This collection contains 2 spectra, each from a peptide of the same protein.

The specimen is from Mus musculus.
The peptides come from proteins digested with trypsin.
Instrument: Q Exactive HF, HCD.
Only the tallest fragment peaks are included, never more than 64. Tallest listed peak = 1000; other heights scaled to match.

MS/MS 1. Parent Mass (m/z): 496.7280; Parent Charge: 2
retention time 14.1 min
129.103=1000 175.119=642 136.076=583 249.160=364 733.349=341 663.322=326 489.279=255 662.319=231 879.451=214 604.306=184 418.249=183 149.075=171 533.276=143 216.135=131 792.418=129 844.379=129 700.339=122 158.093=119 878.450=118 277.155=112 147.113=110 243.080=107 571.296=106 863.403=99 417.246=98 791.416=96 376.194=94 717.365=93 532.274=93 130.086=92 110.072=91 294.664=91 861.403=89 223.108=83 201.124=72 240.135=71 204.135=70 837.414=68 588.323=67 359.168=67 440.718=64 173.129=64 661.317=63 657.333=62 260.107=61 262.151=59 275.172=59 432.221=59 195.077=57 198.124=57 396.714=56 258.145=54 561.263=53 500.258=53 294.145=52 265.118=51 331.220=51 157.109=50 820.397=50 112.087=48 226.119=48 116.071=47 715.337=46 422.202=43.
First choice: MQEDLNSR (99%)
Marked peaks:
mz,ion
175.119,y1
262.151,y2
376.194,y3
489.279,y4
604.306,y5
733.349,y6
861.403,y7
260.107,b2
157.109,y1-H2O
158.093,y1-NH3
359.168,y3-NH3
294.145,y5-NH3++
715.337,y6-H2O
844.379,y7-NH3
422.202,y7-H2O++
243.080,b2-NH3
112.087,immonium R-NH3

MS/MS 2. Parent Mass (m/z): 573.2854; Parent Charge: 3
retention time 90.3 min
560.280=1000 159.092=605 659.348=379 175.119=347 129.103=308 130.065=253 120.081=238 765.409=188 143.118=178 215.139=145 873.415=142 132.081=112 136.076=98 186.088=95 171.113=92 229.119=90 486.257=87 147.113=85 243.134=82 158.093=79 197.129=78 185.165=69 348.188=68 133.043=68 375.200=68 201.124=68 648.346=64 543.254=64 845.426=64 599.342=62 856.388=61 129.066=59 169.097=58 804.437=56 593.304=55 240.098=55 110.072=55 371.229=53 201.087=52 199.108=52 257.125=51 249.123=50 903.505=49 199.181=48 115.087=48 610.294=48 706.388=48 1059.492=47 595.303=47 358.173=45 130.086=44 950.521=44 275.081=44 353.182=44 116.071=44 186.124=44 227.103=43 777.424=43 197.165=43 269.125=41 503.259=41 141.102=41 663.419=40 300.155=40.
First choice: KLEDLC[+57.0215]NWVGQAER (99%)
Marked peaks:
mz,ion
175.119,y1
375.200,y3
503.259,y4
560.280,y5
659.348,y6
845.426,y7
371.229,b3
486.257,b4
599.342,b5
873.415,b7
1059.492,b8
158.093,y1-NH3
358.173,y3-NH3
543.254,y5-NH3
856.388,b7-NH3
186.088,internal GQ
201.087,internal AE
201.124,internal DL-CO
215.139,internal LE-CO
229.119,internal DL
243.134,internal LE
257.125,internal GQA
275.081,internal C[+57.0215]N
133.043,immonium C(cam)
159.092,immonium W

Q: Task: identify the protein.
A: Microtubule-actin cross-linking factor 1, isoforms 1/2/3/4 (Macf1, Q9QXZ0).